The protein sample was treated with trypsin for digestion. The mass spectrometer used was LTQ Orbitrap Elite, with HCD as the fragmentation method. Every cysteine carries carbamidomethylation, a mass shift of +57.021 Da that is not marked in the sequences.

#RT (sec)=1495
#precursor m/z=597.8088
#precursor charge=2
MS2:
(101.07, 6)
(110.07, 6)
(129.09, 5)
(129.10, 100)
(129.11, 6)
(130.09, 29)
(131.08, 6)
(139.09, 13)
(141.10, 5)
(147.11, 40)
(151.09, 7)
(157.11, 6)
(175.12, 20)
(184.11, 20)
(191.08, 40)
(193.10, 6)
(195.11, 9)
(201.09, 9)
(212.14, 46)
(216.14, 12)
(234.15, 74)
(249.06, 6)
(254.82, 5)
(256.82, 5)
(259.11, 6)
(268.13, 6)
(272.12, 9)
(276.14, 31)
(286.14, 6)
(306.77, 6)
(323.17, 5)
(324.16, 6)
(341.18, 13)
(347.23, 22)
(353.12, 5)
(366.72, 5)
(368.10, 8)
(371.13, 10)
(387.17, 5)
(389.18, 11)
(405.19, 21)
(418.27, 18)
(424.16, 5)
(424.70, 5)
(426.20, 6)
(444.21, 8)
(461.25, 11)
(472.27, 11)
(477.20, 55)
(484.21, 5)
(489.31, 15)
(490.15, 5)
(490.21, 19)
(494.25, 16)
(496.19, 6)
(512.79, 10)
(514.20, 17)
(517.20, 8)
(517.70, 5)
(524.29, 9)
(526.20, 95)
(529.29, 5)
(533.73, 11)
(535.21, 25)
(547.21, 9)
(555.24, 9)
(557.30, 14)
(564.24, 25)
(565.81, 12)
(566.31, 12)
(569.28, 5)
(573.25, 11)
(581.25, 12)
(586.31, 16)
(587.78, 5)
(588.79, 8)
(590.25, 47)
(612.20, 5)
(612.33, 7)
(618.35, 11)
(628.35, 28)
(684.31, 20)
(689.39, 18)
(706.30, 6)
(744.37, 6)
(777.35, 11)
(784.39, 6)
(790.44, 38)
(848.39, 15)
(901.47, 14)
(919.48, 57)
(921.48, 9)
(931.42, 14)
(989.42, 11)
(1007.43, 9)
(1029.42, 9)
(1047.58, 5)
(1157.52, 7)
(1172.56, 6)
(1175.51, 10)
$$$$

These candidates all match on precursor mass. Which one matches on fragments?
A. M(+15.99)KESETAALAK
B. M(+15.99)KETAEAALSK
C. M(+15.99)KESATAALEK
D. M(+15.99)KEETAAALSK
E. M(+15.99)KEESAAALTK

Answer: B

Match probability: 0.99
Peak annotations: y1-18 129.10, y1-17 130.09, y1 147.11, b2-64 212.14, y2-18 216.14, y2 234.15, b2-17 259.11, int AEA 272.12, b2 276.14, b3-64 341.18, y3 347.23, b3-18 387.17, b7^2+ 389.18, b3 405.19, y4 418.27, b8^2+ 424.70, y5 489.31, y10^2+ 524.29, precursor-64^2+ 565.81, precursor-64^2+ isotope 566.31, y6 618.35, y7 689.39, b6 706.30, b7 777.35, b8-64 784.39, y8 790.44, b8 848.39, y9-18 901.47, y9 919.48, y10 1047.58